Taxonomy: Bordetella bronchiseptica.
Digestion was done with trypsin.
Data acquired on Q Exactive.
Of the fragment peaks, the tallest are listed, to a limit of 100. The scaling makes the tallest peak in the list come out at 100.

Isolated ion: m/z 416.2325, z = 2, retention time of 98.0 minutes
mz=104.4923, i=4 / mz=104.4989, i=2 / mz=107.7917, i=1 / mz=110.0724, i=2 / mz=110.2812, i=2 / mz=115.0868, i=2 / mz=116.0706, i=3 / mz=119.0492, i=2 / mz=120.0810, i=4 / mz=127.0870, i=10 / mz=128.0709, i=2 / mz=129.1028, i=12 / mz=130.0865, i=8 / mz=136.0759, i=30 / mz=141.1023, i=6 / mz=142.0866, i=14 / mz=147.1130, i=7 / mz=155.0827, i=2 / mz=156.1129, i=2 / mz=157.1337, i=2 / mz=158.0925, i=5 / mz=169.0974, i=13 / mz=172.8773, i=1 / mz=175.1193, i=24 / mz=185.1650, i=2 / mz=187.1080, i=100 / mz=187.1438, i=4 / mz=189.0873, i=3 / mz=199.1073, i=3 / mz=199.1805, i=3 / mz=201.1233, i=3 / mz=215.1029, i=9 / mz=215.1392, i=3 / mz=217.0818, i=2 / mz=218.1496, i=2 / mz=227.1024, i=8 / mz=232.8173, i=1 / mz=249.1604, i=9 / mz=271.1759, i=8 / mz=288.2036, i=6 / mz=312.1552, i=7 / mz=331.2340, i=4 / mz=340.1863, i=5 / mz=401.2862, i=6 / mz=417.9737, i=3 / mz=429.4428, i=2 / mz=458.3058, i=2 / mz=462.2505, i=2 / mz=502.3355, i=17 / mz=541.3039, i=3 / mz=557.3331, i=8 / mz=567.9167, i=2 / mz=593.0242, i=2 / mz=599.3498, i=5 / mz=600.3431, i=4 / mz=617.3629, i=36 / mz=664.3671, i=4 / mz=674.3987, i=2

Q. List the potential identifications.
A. DVDTIIR
Assignment confidence: 99%

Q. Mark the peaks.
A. 158.0925 is y1-17, 175.1193 is y1, 187.1080 is a2, 187.1438 is TI-28 internal, 189.0873 is DT-28 internal, 215.1029 is b2, 215.1392 is TI internal, 217.0818 is DT internal, 271.1759 is y2-17, 288.2036 is y2, 401.2862 is y3, 502.3355 is y4, 599.3498 is y5-18, 617.3629 is y5

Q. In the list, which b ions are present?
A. b2.